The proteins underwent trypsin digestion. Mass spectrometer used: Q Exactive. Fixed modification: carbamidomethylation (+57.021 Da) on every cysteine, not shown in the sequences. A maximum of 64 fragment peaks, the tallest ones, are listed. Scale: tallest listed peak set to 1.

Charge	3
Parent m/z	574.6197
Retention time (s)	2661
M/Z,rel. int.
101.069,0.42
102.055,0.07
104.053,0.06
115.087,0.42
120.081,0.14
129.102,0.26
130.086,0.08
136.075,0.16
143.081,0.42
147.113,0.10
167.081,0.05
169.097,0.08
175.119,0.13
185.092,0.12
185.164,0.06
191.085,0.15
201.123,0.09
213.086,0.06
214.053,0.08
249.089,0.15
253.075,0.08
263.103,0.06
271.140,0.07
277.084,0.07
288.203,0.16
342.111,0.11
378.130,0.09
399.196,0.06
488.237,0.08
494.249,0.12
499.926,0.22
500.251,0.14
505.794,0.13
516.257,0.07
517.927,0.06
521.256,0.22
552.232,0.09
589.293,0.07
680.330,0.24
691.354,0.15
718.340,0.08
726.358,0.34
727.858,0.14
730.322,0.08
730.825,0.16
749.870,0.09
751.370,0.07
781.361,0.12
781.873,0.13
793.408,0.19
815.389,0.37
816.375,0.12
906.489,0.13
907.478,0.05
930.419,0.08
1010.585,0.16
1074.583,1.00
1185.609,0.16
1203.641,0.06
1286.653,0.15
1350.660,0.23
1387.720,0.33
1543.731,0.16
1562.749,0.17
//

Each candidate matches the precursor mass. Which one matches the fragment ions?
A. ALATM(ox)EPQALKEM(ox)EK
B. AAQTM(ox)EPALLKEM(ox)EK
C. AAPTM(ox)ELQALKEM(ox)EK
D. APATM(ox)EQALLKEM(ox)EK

The peptide is AAQTM(ox)EPALLKEM(ox)EK (B).

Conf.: confident
Annotated peaks:
m/z 147.113: y1 +K
m/z 552.232: y4 +EM(ox)E
m/z 680.330: y5 +K
m/z 793.408: y6 +L
m/z 906.489: y7 +L
m/z 1074.583: y9 +PA
m/z 1350.660: y11 +M(ox)E
m/z 726.358: y12^2+ +T
m/z 143.081: b2 +AA
m/z 271.140: b3 +Q
m/z 129.102: y1-H2O
m/z 130.086: y1-NH3
m/z 488.237: y4-CH4SO
m/z 1010.585: y9-CH4SO
m/z 1185.609: y10-H2O
m/z 1387.720: y12-CH4SO
m/z 1562.749: y13-NH3
m/z 781.873: y13-NH3^2+
m/z 115.087: a2
m/z 378.130: TM(ox)E internal
m/z 101.069: imm. Q
m/z 102.055: imm. E
m/z 104.053: imm. M
Another precursor seems to contribute: SMDPEADDLR, charge 2, m/z 574.75; its peaks: y1 175.119, y2 288.203, y5 589.293, y6 718.340, y7 815.389, y8 930.419